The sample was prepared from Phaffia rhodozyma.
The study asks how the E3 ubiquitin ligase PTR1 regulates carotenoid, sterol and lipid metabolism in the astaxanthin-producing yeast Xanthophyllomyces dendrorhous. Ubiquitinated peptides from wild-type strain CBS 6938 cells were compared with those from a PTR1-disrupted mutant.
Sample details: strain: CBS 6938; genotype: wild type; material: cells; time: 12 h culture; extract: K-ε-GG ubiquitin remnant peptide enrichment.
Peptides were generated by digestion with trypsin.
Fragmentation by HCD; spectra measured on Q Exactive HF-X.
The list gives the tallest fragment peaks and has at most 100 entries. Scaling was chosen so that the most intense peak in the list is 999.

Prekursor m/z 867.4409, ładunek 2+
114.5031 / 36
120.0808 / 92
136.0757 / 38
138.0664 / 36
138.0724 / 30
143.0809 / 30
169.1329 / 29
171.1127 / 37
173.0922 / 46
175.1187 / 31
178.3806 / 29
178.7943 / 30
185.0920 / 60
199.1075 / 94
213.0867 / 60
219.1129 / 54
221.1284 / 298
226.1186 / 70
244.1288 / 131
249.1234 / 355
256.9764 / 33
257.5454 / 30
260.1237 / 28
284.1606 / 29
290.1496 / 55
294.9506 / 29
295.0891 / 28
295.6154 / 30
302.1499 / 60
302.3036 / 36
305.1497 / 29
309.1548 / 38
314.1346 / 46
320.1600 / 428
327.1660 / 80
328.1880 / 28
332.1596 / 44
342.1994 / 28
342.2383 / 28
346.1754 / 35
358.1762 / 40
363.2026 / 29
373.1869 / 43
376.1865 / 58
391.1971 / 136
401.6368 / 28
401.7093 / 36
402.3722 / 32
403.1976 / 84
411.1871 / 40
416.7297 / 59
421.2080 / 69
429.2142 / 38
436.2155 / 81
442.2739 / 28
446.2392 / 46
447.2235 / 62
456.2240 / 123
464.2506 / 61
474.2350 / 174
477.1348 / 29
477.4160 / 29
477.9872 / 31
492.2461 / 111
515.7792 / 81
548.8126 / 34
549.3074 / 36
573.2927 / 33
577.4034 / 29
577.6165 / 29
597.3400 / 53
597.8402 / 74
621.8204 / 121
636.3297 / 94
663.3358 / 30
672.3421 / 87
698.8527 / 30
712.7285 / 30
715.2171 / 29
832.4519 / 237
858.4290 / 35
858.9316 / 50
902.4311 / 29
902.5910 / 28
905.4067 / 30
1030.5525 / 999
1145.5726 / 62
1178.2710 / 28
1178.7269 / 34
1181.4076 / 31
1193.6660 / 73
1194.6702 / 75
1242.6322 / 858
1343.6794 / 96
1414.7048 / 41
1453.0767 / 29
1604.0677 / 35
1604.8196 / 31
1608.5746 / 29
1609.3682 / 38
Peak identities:
175.1187,y1 +R
436.2155,y4 +SSS
636.3297,y6 +SI
832.4519,y8 +PV
416.7297,y8^2
1030.5525,y10 +PT
515.7792,y10^2
1145.5726,y11 +D
573.2927,y11^2
1242.6322,y12 +P
621.8204,y12^2
1343.6794,y13 +T
672.3421,y13^2
1414.7048,y14 +A
249.1234,b2 +TF
320.1600,b3 +A
391.1971,b4 +A
492.2461,b5 +T
902.4311,b9
332.1596,y3-NH3
663.3358,y13-H2O^2
698.8527,y14-H2O^2
302.1499,b3-H2O
373.1869,b4-H2O
474.2350,b5-H2O
221.1284,a2
363.2026,a4
464.2506,a5
858.4290,precursor-H2O^2
858.9316,precursor-NH3^2
143.0809,AA internal
171.1127,TP-CO internal
173.0922,AT internal
185.0920,PD-CO internal
199.1075,TP internal
213.0867,PD internal
219.1129,FA internal
226.1186,AAT-H2O internal
244.1288,AAT internal
284.1606,PVS internal
290.1496,FAA internal
314.1346,TPD internal
411.1871,TPDP internal
120.0808,imm(F)
Ranking:
1) TFAATPDPTPVSISSSR, firm
PTMs: none | Chemical formula: C75H120N20O27 | Precursor error: +2.3 ppm | Explained intensity: 72% | Bond coverage: 10 of 16 | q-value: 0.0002 | Protein's organism: Phaffia rhodozyma | Neutral mass: 1732.867 Da | Residues whose order the peaks leave open: T1-F2, P8-T9, P10-V11, S12-I13